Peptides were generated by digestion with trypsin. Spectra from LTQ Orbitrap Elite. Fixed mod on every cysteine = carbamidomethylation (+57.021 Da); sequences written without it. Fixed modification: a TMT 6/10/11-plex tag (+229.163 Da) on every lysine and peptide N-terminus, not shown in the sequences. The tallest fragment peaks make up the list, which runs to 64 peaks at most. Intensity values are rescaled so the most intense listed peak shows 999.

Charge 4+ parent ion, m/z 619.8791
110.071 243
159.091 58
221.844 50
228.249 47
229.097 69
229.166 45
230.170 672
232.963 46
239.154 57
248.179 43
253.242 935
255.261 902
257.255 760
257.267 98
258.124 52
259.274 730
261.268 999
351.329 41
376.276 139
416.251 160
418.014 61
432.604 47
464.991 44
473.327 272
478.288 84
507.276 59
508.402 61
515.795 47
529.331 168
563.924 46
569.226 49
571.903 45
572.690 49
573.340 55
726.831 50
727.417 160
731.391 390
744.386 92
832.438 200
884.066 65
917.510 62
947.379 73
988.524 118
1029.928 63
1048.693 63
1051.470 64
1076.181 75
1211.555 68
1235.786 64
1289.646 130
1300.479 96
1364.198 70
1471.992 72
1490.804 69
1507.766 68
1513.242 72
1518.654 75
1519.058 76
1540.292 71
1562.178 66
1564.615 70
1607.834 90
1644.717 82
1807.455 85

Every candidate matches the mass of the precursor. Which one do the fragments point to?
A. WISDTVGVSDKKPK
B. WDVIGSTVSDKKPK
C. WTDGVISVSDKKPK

A. Ion types: b and y; matched: 8 for A, 5 for B and 5 for C.

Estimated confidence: high
Fragment assignments:
159.091 → imm(W)
230.170 → intact tag
376.276 → y1
416.251 → b1
473.327 → y2
529.331 → b2
731.391 → b4
832.438 → b5
988.524 → b7
1289.646 → b10